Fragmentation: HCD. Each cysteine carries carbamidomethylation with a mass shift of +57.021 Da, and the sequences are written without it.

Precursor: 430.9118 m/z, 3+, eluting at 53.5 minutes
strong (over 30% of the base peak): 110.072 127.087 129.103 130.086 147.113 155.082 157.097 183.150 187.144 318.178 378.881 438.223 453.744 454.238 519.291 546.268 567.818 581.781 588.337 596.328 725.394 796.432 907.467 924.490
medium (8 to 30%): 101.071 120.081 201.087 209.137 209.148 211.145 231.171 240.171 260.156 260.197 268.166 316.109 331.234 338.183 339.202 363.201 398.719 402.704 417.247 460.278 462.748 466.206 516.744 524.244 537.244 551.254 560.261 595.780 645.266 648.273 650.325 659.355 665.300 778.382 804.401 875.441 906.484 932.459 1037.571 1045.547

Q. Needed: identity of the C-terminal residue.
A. Lysine (K)

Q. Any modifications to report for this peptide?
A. No, there is none to report.

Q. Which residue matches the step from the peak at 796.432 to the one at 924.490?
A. gap=128.058; residue=glutamine (Q); residue mass=128.059

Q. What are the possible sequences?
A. VGPIQAHQEALK 0.99

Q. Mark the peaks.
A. 147.11 (y1); 260.20 (y2); 331.23 (y3); 460.28 (y4); 588.34 (y5); 725.39 (y6); 363.20 (y6++); 796.43 (y7); 398.72 (y7++); 924.49 (y8); 462.75 (y8++); 1037.57 (y9); 519.29 (y9++); 567.82 (y10++); 378.88 (y10+++); 596.33 (y11++); 157.10 (b2); 130.09 (y1-NH3); 906.48 (y8-H2O); 907.47 (y8-NH3); 453.74 (y8-H2O++); 454.24 (y8-NH3++); 129.10 (a2); 127.09 (internal GP-CO); 155.08 (internal GP); 183.15 (internal PI-CO); 201.09 (internal EA); 211.15 (internal PI); 268.17 (internal GPI); 339.20 (internal PIQ); 466.21 (internal AHQE); 101.07 (imm(Q)); 110.07 (imm(H))